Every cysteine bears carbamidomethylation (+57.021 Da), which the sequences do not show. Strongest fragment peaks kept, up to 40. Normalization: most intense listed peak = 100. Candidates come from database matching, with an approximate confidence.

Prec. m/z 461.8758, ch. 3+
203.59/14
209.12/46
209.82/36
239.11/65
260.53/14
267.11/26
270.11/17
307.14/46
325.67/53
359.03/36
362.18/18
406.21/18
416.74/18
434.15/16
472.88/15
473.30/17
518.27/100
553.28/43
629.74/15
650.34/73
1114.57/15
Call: THT[Phospho]GEKPFVCK
Confidence: medium
Runners-up: T[Phospho]HTGEKPFVCK (very low)
The peaks do not settle the modification site.
Observed mass: 1382.606 Da
Ions assigned for the first candidate:
239.11,b2
307.14,y2
325.67,y5++
406.21,y3
553.28,y4
650.34,y5

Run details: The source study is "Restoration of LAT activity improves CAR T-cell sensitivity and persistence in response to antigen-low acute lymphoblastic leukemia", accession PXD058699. Organism: Homo sapiens. The sample was digested using trypsin. The spectra were recorded on Q Exactive HF-X. Where isotope peaks gave a fragment's charge, it was converted to its singly charged m/z.